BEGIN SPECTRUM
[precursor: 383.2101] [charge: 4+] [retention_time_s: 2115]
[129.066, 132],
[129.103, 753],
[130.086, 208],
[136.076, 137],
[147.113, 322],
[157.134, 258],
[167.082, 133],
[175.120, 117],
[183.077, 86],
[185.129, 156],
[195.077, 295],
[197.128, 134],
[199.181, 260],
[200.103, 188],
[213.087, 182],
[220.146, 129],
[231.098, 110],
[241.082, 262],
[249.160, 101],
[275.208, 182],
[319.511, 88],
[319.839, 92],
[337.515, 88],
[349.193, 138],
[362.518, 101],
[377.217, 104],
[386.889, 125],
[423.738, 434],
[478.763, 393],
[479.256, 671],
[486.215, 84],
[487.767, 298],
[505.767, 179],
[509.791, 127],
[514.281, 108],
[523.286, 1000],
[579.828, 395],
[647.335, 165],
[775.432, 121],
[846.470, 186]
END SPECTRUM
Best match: EEILAQAKENEKK (confident)
Molecular formula: C65H112N18O24; Calculated monoisotopic mass: 1528.8097 Da; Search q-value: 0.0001; Precursor neutral mass: 1528.811 Da
What each peak is:
  129.103 y1-H2O
  130.086 y1-NH3
  147.113 y1
  157.134 internal-LA-CO
  185.129 internal-LA
  200.103 internal-AQ
  231.098 a2
  241.082 b2-H2O
  275.208 y2
  349.193 y9³⁺
  386.889 y10³⁺
  423.738 y7²⁺
  478.763 y8-H2O²⁺
  479.256 y8-NH3²⁺
  487.767 y8²⁺
  514.281 y9-H2O²⁺
  523.286 y9²⁺
  579.828 y10²⁺
  647.335 y5
  775.432 y6
  846.470 y7

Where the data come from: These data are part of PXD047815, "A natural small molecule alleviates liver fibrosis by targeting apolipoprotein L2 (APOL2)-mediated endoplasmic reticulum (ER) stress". Derived from Homo sapiens. Proteolysis was carried out with trypsin. Measured on Q Exactive (HCD).